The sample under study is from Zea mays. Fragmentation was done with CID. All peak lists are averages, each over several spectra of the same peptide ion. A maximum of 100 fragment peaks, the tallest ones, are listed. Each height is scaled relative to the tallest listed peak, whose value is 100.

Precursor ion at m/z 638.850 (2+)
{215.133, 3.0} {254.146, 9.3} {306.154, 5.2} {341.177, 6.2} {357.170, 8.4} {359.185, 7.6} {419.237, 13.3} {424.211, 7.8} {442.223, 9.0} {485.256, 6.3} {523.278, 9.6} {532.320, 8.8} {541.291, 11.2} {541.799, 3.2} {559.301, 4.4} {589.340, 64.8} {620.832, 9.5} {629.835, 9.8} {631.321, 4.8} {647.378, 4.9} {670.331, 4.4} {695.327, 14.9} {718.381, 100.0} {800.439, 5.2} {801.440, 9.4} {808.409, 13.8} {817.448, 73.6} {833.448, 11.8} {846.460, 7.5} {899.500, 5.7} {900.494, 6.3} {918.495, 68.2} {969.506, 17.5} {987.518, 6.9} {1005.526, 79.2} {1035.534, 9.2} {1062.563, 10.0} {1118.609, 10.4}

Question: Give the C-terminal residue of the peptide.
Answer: R, that is, arginine.

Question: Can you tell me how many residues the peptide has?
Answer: The peptide has 12 residues.

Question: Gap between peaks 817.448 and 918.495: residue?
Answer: Gap of 101.047 observed, consistent with residue mass 101.048 for threonine (T).

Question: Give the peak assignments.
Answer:
- 306.154: y2 +MR
- 419.237: y3 +I
- 532.320: y4 +I
- 589.340: y5 +G
- 718.381: y6 +E
- 817.448: y7 +V
- 918.495: y8 +T
- 1005.526: y9 +S
- 1118.609: y10 +L
- 359.185: b4
- 559.301: b6 +TV
- 987.518: y9-H2O
- 254.146: b3-H2O
- 341.177: b4-H2O
- 442.223: b5-H2O
- 541.291: b6-H2O
- 670.331: b7-H2O
- 629.835: p-H2O²⁺
- 215.133: int TL

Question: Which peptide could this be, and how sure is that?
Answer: GTLSTVEGIIMR
Chance of being right: 99%